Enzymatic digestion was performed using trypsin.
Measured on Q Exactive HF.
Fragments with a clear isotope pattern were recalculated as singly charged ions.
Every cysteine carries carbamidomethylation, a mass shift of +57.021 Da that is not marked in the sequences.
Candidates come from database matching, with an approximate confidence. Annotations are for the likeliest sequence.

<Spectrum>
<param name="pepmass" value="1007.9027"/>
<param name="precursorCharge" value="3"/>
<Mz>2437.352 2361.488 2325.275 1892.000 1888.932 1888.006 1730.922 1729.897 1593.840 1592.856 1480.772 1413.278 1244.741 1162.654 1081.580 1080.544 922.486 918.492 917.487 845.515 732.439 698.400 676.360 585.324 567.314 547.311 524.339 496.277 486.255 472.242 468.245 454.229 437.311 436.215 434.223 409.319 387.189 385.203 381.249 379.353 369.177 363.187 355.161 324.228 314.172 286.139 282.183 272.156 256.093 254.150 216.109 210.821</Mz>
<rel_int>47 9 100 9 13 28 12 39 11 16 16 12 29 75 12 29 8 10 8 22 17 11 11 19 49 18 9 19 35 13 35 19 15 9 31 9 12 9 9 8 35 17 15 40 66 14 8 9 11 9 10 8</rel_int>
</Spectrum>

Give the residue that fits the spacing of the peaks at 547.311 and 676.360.
They sit 129.049 apart, and that matches glutamate (E) (residue mass 129.043).

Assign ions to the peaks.
363.187 is y3 +SEK, 434.223 is y4 +A, 547.311 is y5 +I, 676.360 is y6 +E, 917.487 is y9 +GLA, 1080.544 is y10 +Y, 1592.856 is y15, 1729.897 is y16 +H, 1888.006 is y18 +SA, 1162.654 is y22^2, 2437.352 is y23 +I, 314.172 is b3 +VVD, 385.203 is b4 +A, 472.242 is b5 +S, 585.324 is b6 +I, 698.400 is b7 +I, 454.229 is b5-H2O, 567.314 is b6-H2O, 286.139 is internal-VDA, 324.228 is internal-IIP, 387.189 is internal-DASI, 437.311 is internal-IIPL

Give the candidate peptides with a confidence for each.
VVDASIIPLLISAHIQTAVYGLAEIASEK - confident

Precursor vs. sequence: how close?
The deviation from the calculated m/z of 1007.9005 is +2.1 ppm.

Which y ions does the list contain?
y3, y4, y5, y6, y9, y10, y15, y16, y18, y22 and y23.